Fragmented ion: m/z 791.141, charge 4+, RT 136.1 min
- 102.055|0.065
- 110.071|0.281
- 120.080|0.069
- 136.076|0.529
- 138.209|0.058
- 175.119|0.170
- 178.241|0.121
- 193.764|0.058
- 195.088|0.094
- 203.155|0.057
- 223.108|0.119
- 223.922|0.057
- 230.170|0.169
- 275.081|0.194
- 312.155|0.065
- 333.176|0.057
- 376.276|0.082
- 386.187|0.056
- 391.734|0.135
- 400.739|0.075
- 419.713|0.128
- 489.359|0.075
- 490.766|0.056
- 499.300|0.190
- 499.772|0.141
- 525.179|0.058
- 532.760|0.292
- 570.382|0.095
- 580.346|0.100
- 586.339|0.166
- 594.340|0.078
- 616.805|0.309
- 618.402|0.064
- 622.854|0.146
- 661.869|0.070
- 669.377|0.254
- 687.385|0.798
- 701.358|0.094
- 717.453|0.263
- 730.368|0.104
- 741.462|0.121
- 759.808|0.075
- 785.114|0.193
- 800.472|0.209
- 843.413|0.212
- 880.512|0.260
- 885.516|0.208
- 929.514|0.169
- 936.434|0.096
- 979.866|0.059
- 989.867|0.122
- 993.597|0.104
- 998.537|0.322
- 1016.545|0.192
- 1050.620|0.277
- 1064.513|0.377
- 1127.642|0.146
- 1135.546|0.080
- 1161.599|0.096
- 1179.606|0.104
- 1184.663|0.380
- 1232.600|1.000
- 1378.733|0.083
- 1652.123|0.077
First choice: [TMT6plex]-EVGATIESYISYC[Carbamidomethyl]GGLPAPEHSDNPLR
Estimated confidence: confident, 99%
Modified residues: a TMT 6/10/11-plex tag on the N-terminus and carbamidomethylation on C13
Molecular formula: C135[13C]4H214N35[15N]O46S
Calculated monoisotopic mass: 3160.5338 Da
Bond coverage: 14 of 26
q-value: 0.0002
Protein match: Saccharopine dehydrogenase (NAD(+), L-glutamate-forming) (AASS, A0ABI7W0N0)
Residues: 694-720
Neutral mass: 3160.535 Da
Order taken from the database: E1-A4, I10-C13, G14-L16, P19-E20, S22-D23, N24-L26
Fragment annotation: y1+ (175.119) | y4+ (499.300) | y6+ (701.358) | y7++ (419.713) | y9+ (1064.513) | y9++ (532.760) | y10+ (1135.546) | y11+ (1232.600) | y11++ (616.805) | y14++ (730.368) | b4+ (586.339) | b5+ (687.385) | b6+ (800.472) | b7+ (929.514) | b8+ (1016.545) | b9+ (1179.606) | b5-H2O+ (669.377) | b8-H2O+ (998.537) | b9-H2O+ (1161.599) | internal C[Carbamidomethyl]GG (275.081) | imm E (102.055) | imm H (110.071) | imm Y (136.076) | whole tag (230.170)

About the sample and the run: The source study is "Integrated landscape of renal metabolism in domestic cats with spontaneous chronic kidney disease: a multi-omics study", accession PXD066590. Origin (species): Felis catus. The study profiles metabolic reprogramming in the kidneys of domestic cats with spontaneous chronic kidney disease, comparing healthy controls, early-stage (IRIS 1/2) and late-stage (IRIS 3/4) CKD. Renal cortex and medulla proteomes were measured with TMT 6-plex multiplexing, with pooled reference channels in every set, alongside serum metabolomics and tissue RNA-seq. The enzyme used for digestion was trypsin. Data were collected on Orbitrap Fusion Lumos.